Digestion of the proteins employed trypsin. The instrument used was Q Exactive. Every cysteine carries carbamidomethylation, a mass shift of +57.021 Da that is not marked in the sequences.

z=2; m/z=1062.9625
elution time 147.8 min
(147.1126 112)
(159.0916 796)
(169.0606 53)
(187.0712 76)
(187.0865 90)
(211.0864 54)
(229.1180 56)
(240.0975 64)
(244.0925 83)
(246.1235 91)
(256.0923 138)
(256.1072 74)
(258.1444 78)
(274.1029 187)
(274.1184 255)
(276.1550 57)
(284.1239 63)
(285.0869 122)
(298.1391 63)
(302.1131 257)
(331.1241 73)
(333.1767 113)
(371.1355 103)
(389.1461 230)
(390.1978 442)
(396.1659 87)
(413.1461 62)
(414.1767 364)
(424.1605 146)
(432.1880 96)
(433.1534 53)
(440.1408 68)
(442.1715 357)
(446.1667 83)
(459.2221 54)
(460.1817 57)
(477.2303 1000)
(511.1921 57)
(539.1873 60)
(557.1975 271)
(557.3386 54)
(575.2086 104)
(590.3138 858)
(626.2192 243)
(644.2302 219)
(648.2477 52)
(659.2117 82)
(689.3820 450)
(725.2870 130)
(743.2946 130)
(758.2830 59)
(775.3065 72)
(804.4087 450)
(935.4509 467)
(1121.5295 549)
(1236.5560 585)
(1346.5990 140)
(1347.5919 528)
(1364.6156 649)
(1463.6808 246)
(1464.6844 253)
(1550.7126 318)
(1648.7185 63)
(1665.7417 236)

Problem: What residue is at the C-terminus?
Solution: Lysine, K.

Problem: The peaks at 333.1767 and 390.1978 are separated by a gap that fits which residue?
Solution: Gap: 57.0211 | Match: glycine (G) | Residue mass: 57.0215

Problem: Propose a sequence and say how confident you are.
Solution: EGSWDSVQDWMDVLSGGEK (99%)

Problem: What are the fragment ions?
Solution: 147.11 is y1 | 159.09 is imm(W) | 169.06 is b2-H2O | 187.07 is b2 | 244.09 is int. QD | 246.12 is int. SW-CO | 256.09 is b3-H2O | 256.11 is int. SW-H2O | 258.14 is y2-H2O | 274.10 is b3 | 274.12 is int. SW | 276.16 is y2 | 302.11 is int. WD | 331.12 is int. SGGE | 333.18 is y3 | 371.14 is int. SWD-H2O | 389.15 is int. SWD | 390.20 is y4 | 432.19 is a4 | 433.15 is int. DWM | 442.17 is b4-H2O | 446.17 is int. GSWD | 459.22 is y5-H2O | 460.18 is b4 | 477.23 is y5 | 557.20 is b5-H2O | 575.21 is b5 | 590.31 is y6 | 644.23 is b6-H2O | 689.38 is y7 | 743.29 is b7-H2O | 804.41 is y8 | 935.45 is y9 | 1121.53 is y10 | 1236.56 is y11 | 1346.60 is y12-H2O | 1347.59 is y12-NH3 | 1364.62 is y12 | 1463.68 is y13 | 1464.68 is y13 M+1 | 1550.71 is y14 | 1665.74 is y15

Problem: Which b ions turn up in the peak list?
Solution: b2, b3, b4 and b5.

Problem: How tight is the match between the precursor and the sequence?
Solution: Compared with the calculated m/z (1062.9626), the error amounts to -0.1 ppm.

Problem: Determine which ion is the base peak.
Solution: For m/z 477.2303, the assignment is y5: the last 5 residues (SGGEK), charge 1+.